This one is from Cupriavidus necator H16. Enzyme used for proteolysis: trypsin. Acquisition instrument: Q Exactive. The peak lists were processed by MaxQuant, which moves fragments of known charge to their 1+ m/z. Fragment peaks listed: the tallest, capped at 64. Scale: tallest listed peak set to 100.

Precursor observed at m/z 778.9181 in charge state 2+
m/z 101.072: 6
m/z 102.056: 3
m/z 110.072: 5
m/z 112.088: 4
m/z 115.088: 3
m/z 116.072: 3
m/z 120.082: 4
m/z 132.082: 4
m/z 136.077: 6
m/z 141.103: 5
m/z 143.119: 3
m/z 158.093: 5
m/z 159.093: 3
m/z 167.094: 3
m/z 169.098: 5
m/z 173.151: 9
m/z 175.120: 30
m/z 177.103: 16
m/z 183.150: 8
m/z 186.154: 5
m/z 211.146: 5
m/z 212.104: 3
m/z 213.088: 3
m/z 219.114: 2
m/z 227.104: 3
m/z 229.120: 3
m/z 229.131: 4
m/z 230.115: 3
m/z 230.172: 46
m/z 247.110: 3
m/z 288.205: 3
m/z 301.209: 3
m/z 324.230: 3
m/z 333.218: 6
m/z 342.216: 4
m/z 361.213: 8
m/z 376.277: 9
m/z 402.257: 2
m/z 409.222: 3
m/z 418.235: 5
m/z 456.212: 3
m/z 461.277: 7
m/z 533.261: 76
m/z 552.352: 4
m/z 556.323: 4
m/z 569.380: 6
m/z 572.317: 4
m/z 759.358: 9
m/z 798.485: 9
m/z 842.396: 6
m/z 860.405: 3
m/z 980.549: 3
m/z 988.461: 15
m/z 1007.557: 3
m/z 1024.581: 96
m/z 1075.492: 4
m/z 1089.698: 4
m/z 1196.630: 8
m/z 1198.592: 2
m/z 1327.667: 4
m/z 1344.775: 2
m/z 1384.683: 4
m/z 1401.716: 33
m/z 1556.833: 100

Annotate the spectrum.
101.072 imm. Q | 102.056 imm. E | 112.088 imm. R-NH3 | 158.093 y1-NH3+ | 175.120 y1+ | 183.150 internal PI-CO | 211.146 internal PI | 212.104 internal TQ-H2O | 213.088 internal DP | 227.104 internal PE | 229.131 y2-NH3+ | 230.115 internal TQ | 230.172 cleaved tag | 324.230 internal PIL | 333.218 a1+ | 342.216 y3-NH3+ | 361.213 b1+ | 418.235 b2+ | 456.212 internal PETQ | 533.261 b3+ | 552.352 y5-NH3+ | 569.380 y5+ | 759.358 b5+ | 798.485 y7+ | 842.396 b6-H2O+ | 860.405 b6+ | 988.461 b7+ | 1007.557 y9-NH3+ | 1024.581 y9+ | 1196.630 y11+ | 1198.592 b9+ | 1556.833 precursor+

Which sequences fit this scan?
(tmt)-MGDPETQPILAR
Confidence: confident
Runners-up: none in contention